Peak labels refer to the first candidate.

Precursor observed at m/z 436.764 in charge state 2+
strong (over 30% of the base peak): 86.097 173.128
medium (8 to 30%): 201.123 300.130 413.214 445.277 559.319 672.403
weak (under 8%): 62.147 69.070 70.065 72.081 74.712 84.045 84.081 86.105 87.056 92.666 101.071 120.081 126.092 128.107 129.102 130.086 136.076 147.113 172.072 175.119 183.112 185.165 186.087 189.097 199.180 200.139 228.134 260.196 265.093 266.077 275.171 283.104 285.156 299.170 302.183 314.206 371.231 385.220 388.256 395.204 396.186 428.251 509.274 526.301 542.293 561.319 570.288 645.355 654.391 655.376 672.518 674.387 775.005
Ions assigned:
m/z 147.113: y1 +K
m/z 260.196: y2 +I
m/z 388.256: y3 +Q
m/z 445.277: y4 +G
m/z 559.319: y5 +N
m/z 672.403: y6 +I
m/z 201.123: b2 +SL
m/z 314.206: b3 +I
m/z 428.251: b4 +N
m/z 129.102: y1-H2O
m/z 130.086: y1-NH3
m/z 371.231: y3-NH3
m/z 542.293: y5-NH3
m/z 655.376: y6-NH3
m/z 183.112: b2-H2O
m/z 173.128: a2
m/z 172.072: internal-NG
m/z 186.087: internal-GQ
m/z 200.139: internal-IN-CO
m/z 228.134: internal-IN
m/z 285.156: internal-ING
m/z 299.170: internal-GQI
m/z 300.130: internal-NGQ
m/z 413.214: internal-INGQ
m/z 84.045: imm. Q-NH3
m/z 84.081: imm. K-NH3
m/z 86.097: imm. L/I
m/z 87.056: imm. N
m/z 101.071: imm. Q
Best candidate: SLINGQIK [99%]
Modified residues: none; Elemental formula: C38H69N11O12; Explained intensity: 84%; Protein match: Transcobalamin-1 (TCN1, P20061); Neutral mass: 871.513 Da; Residues whose order the peaks leave open: S1-L2

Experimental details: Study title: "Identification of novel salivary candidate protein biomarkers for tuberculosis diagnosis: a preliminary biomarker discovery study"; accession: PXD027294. The sample was obtained from Homo sapiens. Recorded for this sample: material: saliva. Enzymatic digestion was performed using trypsin. Fragmentation was carried out by HCD, with Q Exactive as the instrument.